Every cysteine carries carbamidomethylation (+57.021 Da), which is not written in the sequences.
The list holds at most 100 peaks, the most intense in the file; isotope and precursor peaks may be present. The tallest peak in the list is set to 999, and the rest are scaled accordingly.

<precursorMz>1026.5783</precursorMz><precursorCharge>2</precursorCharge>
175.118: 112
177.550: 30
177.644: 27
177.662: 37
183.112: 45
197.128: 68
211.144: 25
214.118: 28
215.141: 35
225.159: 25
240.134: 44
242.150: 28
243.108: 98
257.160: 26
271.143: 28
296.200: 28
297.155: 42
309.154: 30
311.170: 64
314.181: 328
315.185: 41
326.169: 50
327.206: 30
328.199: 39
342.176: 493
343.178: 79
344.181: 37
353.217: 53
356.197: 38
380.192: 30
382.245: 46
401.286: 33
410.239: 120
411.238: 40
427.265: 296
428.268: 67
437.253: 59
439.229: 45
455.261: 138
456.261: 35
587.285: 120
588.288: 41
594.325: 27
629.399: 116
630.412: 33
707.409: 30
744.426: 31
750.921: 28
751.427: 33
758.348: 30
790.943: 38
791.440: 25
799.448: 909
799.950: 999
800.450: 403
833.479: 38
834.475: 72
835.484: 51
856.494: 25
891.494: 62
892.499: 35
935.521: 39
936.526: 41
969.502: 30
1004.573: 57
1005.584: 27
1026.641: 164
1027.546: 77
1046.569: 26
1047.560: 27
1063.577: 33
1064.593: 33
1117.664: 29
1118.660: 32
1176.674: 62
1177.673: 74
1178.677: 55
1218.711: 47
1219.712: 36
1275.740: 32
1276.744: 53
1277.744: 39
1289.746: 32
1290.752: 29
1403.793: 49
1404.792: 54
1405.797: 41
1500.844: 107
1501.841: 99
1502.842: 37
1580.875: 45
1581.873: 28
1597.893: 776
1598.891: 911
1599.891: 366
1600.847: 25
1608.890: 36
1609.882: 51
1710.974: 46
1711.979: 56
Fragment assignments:
mz,ion
175.12,y1 +R
401.29,y3 +LL
629.40,y5 +VE
744.43,y6 +D
891.49,y7 +F
1004.57,y8 +I
1117.66,y9 +L
1218.71,y10 +T
1289.75,y11 +A
1403.79,y12 +N
1500.84,y13 +P
750.92,y13(2+)
1597.89,y14 +P
799.45,y14(2+)
1710.97,y15 +I
243.11,b4
342.18,b5 +V
455.26,b6 +I
1580.88,y14-17
790.94,y14-17(2+)
437.25,b6-18
314.18,a5
427.27,a6
214.12,internal-GGV
309.15,internal-PPN
380.19,internal-PPNA
594.33,internal-PPNATL
315.19,a5 isotope
343.18,b5 isotope
344.18,b5 2nd isotope
428.27,a6 isotope
456.26,b6 isotope
751.43,y13(2+) isotope
791.44,y14-17(2+) isotope
799.95,y14(2+) isotope
800.45,y14(2+) 2nd isotope
892.50,y7 isotope
1005.58,y8 isotope
1118.66,y9 isotope
1219.71,y10 isotope
1290.75,y11 isotope
1404.79,y12 isotope
1405.80,y12 2nd isotope
1501.84,y13 isotope
1502.84,y13 2nd isotope
1581.87,y14-17 isotope
1598.89,y14 isotope
1599.89,y14 2nd isotope
1711.98,y15 isotope
Possible sequences:
- GAGGVIPPNATLIFDVELLR 99%
Modified residues: none
Theoretical neutral mass: 2051.1415 Da
Precursor mass error: +0.3 ppm
Share of listed intensity explained: 76%
Precursor neutral mass: 2051.142 Da

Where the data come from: Sample conditions: organism: cyanobacterial consortium (Candidatus Phormidium alkaliphilum with heterotrophic bacteria); material: cell pellet; treatment: 13C-bicarbonate (2% 13C); setting: stirred photobioreactor, 16:8 h light:dark. The peptides result from digestion with trypsin. Instrument: Q Exactive; fragmentation: HCD.